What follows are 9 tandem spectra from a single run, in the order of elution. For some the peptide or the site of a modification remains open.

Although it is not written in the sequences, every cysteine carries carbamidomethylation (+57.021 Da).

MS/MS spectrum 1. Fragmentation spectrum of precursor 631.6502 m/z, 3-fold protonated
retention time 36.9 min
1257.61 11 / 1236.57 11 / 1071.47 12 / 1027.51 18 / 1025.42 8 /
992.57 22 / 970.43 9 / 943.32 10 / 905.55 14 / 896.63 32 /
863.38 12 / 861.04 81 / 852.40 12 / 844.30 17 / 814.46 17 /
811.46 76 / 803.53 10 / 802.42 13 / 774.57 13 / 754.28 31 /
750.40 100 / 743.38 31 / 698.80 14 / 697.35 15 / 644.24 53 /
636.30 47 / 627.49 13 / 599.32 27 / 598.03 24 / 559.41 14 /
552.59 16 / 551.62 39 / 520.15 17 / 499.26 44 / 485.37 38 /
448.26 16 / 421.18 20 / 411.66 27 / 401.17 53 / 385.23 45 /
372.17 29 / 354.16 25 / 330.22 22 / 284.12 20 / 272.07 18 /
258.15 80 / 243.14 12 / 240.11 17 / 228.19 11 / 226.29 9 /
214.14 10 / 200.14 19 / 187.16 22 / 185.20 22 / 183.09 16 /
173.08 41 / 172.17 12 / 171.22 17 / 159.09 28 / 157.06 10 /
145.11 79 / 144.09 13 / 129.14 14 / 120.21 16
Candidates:
* TAVNDRPDTTWHNPLR - near certain, 99%
Marked peaks: 145.11 (a2); 157.06 (y1-H2O); 159.09 (imm(W)); 173.08 (b2); 272.07 (b3); 385.23 (y3); 411.66 (y6++); 499.26 (y4); 598.03 (y15+++); 636.30 (y5); 697.35 (y11++); 754.28 (b7 or y12++); 802.42 (y13-H2O++); 811.46 (y13++); 861.04 (y14++); 896.63 (y15++); 970.43 (b9); 1071.47 (b10); 1236.57 (y10); 1257.61 (b11)

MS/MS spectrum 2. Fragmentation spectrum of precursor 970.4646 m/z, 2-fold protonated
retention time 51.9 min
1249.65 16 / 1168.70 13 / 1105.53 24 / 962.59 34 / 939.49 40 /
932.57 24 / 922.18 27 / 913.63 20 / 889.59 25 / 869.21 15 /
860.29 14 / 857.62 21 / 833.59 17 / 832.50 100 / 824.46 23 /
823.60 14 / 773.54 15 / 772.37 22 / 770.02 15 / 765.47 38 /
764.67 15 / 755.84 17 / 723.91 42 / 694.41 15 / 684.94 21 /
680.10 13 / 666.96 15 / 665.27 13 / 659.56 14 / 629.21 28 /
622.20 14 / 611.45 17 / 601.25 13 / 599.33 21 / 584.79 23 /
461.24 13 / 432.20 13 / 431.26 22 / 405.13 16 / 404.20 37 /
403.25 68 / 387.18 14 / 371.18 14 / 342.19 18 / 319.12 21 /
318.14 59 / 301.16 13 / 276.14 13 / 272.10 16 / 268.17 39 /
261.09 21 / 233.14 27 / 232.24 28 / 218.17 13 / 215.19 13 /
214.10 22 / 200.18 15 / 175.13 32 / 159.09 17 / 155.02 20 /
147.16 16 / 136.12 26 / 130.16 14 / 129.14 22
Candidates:
* YPGLPEDPAHAVAAEQM(ox)K - very likely, 90%
Marked peaks: 129.14 (y1-H2O); 147.16 (y1); 261.09 (b2); 276.14 (y2-H2O); 318.14 (b3); 403.25 (a4); 431.26 (b4); 584.79 (y11++); 622.20 (y5); 629.21 (a6); 772.37 (b7); 869.21 (b8); 1168.70 (y11)

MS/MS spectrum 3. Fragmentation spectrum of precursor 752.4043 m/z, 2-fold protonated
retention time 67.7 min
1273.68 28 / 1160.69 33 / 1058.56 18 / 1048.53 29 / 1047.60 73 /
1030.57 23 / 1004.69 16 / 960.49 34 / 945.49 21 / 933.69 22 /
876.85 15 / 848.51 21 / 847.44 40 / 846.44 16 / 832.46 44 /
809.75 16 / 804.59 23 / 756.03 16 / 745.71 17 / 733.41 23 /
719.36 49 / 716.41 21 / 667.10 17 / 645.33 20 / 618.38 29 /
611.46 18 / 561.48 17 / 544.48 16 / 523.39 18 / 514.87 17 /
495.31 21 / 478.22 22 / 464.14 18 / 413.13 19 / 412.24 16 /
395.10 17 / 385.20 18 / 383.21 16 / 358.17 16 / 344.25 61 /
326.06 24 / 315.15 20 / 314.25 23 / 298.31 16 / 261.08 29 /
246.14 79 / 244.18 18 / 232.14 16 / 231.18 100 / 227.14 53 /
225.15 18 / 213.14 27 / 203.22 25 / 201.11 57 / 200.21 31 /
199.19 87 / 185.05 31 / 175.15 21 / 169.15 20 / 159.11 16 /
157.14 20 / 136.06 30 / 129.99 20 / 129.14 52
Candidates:
* TELLSLQTGSIDAR - near certain, 99%
Marked peaks: 157.14 (y1-H2O); 175.15 (y1); 203.22 (a2); 213.14 (b2-H2O); 231.18 (b2); 246.14 (y2); 344.25 (b3); 544.48 (b5); 561.48 (y5); 618.38 (y6); 719.36 (y7); 847.44 (y8); 848.51 (y8 isotope); 960.49 (y9); 1030.57 (b10); 1047.60 (y10); 1048.53 (y10 isotope); 1160.69 (y11); 1273.68 (y12)

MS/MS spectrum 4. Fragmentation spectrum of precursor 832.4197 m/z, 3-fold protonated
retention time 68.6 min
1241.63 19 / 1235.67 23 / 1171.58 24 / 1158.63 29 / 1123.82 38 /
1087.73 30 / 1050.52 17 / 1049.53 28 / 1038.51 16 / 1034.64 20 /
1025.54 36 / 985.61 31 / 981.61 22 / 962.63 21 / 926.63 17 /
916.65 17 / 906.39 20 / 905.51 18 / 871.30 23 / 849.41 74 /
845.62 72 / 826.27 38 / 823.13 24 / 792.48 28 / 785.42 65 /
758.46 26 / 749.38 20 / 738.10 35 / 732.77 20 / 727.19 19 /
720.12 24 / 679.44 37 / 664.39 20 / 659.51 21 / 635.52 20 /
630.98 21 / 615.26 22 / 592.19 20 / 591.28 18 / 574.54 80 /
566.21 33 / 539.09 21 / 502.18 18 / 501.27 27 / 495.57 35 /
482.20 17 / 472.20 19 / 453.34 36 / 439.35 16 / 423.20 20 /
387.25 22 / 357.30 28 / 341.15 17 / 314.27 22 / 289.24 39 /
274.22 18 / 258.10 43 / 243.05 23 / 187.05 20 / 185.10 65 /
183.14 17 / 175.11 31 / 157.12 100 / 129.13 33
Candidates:
* AIENPKDHLELGESLGLIDM(ox)ER - near certain, 99%
Marked peaks: 157.12 (a2 or y1-H2O); 175.11 (y1); 185.10 (b2); 314.27 (b3); 453.34 (b8++); 566.21 (y4); 574.54 (b10++); 615.26 (y16+++); 630.98 (b11++); 659.51 (b12++); 679.44 (y5); 758.46 (b14-H2O++); 792.48 (y6); 849.41 (y7); 905.51 (b8); 962.63 (y8); 1034.64 (y18++); 1049.53 (y9); 1050.52 (y9 isotope); 1087.73 (b20-H2O++); 1235.67 (y11)

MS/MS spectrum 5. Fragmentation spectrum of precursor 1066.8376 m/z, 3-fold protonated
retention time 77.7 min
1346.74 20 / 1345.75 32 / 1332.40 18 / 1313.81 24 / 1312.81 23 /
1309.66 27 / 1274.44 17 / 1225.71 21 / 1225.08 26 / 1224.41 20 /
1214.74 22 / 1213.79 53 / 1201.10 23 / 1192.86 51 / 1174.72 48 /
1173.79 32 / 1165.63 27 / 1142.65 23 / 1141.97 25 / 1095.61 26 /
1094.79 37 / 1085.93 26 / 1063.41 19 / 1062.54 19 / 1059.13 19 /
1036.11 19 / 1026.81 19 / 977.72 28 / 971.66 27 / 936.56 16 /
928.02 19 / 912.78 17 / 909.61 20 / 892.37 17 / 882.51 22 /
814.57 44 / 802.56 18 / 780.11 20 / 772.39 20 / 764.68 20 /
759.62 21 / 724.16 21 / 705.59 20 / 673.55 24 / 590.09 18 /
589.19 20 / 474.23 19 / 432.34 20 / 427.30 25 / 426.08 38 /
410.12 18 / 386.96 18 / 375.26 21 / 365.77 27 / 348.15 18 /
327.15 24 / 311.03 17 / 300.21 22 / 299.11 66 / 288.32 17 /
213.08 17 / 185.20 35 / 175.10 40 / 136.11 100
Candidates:
* YYM(ox)DYTGTGNSLNVGHPHALQLIM(ox)DSLR - near certain, 98%
Marked peaks: 136.11 (imm(Y)); 175.10 (y1); 288.32 (y2); 299.11 (a2); 327.15 (b2); 375.26 (y3); 432.34 (y7++); 474.23 (b3); 589.19 (b4); 802.56 (y14++); 892.37 (b7-H2O); 1094.79 (y20++); 1173.79 (y22++); 1224.41 (y23++); 1225.08 (b22++); 1312.81 (y11); 1313.81 (y11 isotope)

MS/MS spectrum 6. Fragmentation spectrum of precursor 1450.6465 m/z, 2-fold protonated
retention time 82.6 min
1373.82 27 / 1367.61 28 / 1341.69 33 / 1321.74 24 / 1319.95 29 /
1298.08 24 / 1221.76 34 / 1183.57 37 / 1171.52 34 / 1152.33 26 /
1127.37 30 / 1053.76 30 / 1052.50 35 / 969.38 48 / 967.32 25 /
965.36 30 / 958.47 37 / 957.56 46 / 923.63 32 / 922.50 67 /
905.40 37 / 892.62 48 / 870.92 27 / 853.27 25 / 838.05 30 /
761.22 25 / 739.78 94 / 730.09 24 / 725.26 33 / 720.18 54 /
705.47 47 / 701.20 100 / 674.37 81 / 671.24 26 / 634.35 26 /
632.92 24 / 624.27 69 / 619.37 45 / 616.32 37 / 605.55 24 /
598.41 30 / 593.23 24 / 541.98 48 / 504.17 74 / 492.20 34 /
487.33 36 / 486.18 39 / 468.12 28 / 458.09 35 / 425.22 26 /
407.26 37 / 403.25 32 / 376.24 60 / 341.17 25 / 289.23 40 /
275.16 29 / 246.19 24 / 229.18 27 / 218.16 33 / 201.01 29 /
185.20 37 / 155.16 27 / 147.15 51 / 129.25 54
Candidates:
* RSAESLYDFNLATYDEGDSFDQSAAK - very likely, 90%
Marked peaks: 129.25 (a1 or y1-H2O); 147.15 (y1); 218.16 (y2); 289.23 (y3); 376.24 (y4); 504.17 (y5); 619.37 (y6); 905.40 (b8-NH3); 922.50 (b8); 923.63 (b8 isotope); 1052.50 (b9-NH3); 1183.57 (b10); 1367.61 (b12)

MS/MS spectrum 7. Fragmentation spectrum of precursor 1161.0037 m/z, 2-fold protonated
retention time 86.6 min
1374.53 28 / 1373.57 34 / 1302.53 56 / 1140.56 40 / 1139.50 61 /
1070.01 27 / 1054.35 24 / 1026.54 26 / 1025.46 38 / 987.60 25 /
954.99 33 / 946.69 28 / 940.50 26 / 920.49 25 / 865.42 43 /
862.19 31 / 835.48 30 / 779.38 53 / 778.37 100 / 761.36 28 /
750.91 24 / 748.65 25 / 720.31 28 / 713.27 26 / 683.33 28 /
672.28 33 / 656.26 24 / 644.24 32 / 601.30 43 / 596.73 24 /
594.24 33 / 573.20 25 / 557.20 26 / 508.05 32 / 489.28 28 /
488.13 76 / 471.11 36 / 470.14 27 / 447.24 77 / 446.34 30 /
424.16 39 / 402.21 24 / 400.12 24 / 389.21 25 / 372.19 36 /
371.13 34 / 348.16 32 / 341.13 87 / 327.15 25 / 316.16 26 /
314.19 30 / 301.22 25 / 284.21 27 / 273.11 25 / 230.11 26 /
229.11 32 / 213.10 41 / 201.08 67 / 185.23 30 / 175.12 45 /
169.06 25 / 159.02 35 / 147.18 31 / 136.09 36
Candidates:
* AEFPDQM(ox)LAYNCSPSFNWK - near certain, 99%
Marked peaks: 136.09 (imm(Y)); 147.18 (y1); 159.02 (imm(W)); 201.08 (b2); 316.16 (y2-NH3); 348.16 (b3); 447.24 (y3); 594.24 (y4); 761.36 (y6-NH3); 778.37 (y6); 779.38 (y6 isotope); 835.48 (b7); 865.42 (y7); 920.49 (a8); 987.60 (y16++); 1025.46 (y8); 1026.54 (y8 isotope); 1139.50 (y9); 1140.56 (y9 isotope); 1302.53 (y10); 1373.57 (y11); 1374.53 (y11 isotope)

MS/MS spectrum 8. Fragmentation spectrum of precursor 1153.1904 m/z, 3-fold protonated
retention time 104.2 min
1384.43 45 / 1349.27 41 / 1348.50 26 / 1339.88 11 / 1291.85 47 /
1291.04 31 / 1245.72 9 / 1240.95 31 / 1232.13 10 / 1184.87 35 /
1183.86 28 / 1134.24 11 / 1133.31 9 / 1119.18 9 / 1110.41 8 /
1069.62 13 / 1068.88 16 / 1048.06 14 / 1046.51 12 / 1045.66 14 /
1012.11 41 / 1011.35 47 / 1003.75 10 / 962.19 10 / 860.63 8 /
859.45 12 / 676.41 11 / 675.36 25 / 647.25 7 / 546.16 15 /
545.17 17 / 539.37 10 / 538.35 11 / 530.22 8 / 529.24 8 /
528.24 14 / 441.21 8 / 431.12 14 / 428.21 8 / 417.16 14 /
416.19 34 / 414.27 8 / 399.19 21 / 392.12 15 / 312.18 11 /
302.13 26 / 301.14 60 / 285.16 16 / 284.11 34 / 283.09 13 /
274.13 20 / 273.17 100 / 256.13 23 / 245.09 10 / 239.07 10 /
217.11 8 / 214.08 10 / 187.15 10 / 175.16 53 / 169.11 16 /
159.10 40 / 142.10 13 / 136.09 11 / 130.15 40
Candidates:
* NWDEFADTLTEDVRGDYGQSLGEALHFTDR - near certain, 99%
Marked peaks: 136.09 (imm(Y)); 159.10 (imm(W)); 175.16 (y1); 273.17 (a2); 283.09 (b2-H2O); 284.11 (b2-NH3); 301.14 (b2); 399.19 (b3-NH3); 416.19 (b3); 528.24 (b4-NH3); 538.35 (y4); 545.17 (b4); 675.36 (y5); 676.41 (y5 isotope); 859.45 (y7); 860.63 (y7 isotope); 1011.35 (y18++); 1045.66 (y9); 1068.88 (y19++); 1133.31 (y20++); 1183.86 (y21++); 1245.72 (y11); 1291.04 (y23++ or b23-H2O++); 1348.50 (y24++)

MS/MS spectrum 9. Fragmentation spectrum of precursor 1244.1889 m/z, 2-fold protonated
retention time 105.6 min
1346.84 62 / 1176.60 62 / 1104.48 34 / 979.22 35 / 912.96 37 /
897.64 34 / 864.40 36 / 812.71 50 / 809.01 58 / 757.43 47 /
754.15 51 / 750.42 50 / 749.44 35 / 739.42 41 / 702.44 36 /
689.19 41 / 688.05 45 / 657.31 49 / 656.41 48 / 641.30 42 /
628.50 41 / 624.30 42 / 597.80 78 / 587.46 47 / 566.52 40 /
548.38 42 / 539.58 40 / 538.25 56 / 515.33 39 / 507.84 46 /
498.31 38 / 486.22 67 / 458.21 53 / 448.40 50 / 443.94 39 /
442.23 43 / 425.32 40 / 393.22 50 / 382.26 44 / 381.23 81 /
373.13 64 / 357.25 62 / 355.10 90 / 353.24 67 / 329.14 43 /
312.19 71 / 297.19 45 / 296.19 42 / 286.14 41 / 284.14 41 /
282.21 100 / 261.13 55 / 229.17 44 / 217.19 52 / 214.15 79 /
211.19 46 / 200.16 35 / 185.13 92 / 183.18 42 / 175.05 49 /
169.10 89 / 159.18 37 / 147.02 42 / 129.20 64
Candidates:
* IAATEPALVPELVLVDVTPSAPER - likely, 80%
* DEHLALVAELRSKLAAAALGGPER - long shot, 10%
More than one sequence is compatible with the scan.
Marked peaks for the first candidate: 175.05 (y1); 185.13 (b2); 357.25 (b4); 486.22 (b5); 656.41 (y6); 749.44 (b8-H2O); 757.43 (y7)

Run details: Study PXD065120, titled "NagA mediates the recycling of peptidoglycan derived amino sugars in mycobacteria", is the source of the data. The sample was sourced from Mycolicibacterium smegmatis. Recorded for this sample: material: whole cells; medium: Middlebrook 7H9; time: mid-exponential phase (OD600 0.8); genotype: nagA deletion mutant. The peptides come from proteins digested with trypsin. Acquisition was done on Orbitrap Fusion. The fragment scans are low resolution (about ±0.5 m/z).